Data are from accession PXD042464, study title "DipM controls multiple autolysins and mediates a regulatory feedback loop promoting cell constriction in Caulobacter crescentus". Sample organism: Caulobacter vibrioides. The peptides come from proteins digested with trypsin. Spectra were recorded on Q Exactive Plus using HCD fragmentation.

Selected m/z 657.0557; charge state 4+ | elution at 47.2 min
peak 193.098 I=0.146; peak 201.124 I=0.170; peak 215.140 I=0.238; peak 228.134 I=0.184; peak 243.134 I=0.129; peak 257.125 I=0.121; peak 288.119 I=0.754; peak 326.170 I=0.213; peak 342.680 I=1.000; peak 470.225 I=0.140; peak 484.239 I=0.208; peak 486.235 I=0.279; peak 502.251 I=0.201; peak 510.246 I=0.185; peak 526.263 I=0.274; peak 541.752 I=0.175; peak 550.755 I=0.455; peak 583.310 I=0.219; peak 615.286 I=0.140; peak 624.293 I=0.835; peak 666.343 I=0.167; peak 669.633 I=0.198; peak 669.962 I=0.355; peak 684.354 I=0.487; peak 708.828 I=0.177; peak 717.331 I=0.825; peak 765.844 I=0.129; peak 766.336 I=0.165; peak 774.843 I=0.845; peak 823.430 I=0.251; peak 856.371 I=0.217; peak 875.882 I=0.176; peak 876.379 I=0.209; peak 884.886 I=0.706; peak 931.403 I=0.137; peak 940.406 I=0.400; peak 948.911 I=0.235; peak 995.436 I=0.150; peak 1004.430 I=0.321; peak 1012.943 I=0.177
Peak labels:
684.35 → y5
342.68 → y5²⁺
486.24 → y8²⁺
550.76 → y9²⁺
624.29 → y10²⁺
717.33 → y11²⁺
774.84 → y12²⁺
856.37 → y13²⁺
884.89 → y14²⁺
948.91 → y15²⁺
1012.94 → y16²⁺
288.12 → b3
502.25 → b5
666.34 → y5-H2O
541.75 → y9-H2O²⁺
615.29 → y10-H2O²⁺
765.84 → y12-H2O²⁺
766.34 → y12-NH3²⁺
875.88 → y14-H2O²⁺
876.38 → y14-NH3²⁺
940.41 → y15-NH3²⁺
1004.43 → y16-NH3²⁺
484.24 → b5-H2O
583.31 → b6-H2O
201.12 → TV internal
215.14 → LT internal
228.13 → VQ internal
243.13 → EL internal
257.13 → QQ internal
Putative peptide: SAELTVQQGYDWFETADHRTDR [almost certain, 99%]
Mods: none
Monoisotopic mass: 2624.1892 Da
Explained intensity: 82%
Observed mass: 2624.194 Da